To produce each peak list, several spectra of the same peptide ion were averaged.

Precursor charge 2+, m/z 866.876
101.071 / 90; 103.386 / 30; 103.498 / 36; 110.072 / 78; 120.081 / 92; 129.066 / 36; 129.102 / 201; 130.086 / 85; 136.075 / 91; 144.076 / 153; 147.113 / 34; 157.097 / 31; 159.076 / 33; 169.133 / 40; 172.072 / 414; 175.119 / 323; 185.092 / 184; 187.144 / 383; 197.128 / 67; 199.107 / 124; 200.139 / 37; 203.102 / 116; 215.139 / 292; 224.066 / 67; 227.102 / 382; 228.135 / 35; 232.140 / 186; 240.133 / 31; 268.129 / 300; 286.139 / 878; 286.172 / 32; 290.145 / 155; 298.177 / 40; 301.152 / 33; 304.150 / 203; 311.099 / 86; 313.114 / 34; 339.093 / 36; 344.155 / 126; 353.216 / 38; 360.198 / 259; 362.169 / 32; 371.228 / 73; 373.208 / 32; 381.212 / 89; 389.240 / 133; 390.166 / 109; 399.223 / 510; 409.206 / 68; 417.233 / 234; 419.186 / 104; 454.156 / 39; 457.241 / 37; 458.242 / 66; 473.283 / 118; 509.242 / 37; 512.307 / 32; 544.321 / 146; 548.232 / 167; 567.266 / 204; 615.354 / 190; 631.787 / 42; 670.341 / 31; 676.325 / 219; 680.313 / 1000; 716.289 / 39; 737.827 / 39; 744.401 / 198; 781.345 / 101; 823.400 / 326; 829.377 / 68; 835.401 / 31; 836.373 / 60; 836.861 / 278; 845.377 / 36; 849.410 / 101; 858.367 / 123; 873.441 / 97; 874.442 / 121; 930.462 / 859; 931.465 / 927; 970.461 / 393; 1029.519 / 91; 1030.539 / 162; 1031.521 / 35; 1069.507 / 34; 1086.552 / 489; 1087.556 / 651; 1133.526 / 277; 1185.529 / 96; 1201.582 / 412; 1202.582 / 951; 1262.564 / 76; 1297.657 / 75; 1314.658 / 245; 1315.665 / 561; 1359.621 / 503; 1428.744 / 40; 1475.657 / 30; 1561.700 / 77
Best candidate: (+43.01)-QSDPEYFFKEEDR
Assignment confidence: 0.99
Lower-ranked matches: none close
Monoisotopic mass: 1731.7376 Da
Explained intensity: 28%
Backbone bonds with an ion: 12 of 12
From protein: Tyrosine--tRNA ligase (tyrS, P0AGJ9)
Species: Escherichia coli
Order not fixed by the main ion series: none
Ions assigned: 175.119 = y(1) | 290.145 = y(2) | 419.186 = y(3) | 548.232 = y(4) | 676.325 = y(5) | 823.400 = y(6) | 970.461 = y(7) | 1133.526 = y(8) | 567.266 = y(8)(2+) | 1262.564 = y(9) | 631.787 = y(9)(2+) | 1359.621 = y(10) | 680.313 = y(10)(2+) | 737.827 = y(11)(2+) | 781.345 = y(12)(2+) | 172.072 = b(1) | 1185.529 = b(9) | 454.156 = b(4)-17 | 144.076 = a(1) | 858.367 = precursor-17(2+) | 390.166 = internal PEY | 101.071 = Imm-Q | 120.081 = Imm-F | 136.075 = Imm-Y

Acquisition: The sample was sourced from Escherichia coli. The spectra were recorded with HCD fragmentation.